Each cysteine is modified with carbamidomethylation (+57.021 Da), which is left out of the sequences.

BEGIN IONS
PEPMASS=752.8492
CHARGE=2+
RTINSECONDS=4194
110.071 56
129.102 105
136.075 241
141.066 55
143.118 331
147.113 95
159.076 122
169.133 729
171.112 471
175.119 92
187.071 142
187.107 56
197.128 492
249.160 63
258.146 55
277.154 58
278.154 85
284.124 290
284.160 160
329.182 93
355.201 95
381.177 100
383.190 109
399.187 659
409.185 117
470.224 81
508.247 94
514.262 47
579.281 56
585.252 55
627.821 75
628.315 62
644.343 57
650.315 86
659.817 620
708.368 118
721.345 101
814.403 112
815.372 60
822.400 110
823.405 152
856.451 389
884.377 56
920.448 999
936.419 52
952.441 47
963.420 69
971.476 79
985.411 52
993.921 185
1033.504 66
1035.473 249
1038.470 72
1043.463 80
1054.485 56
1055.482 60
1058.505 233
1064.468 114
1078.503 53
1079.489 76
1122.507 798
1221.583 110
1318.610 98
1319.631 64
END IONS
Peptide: GEPVSDPDSIVSM(ox)R
Confidence: firm
Calculated mass: 1503.6875 Da
Bonds covered: 9 of 13
Neutral mass: 1503.684 Da
Annotated peaks:
a2 159.076
int(PV-CO) 169.133
y1 175.119
b2 187.071
int(VS) 187.107
int(PV) 197.128
b3 284.124
int(PVS) 284.160
b4 383.190
int(PVSD) 399.187
y3 409.185
b5 470.224
b6 585.252
y12-CH4SO^2+ 627.821
y12^2+ 659.817
y6 708.368
y7 823.405
y8-CH4SO 856.451
y8 920.448
y9-CH4SO 971.476
y9 1035.473
y10-CH4SO 1058.505
b11-H2O 1078.503
y10 1122.507
y11 1221.583

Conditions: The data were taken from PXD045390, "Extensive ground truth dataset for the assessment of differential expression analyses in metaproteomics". Digestion was done with trypsin. Tandem mass spectra were obtained on Orbitrap Exploris 480 by means of HCD fragmentation.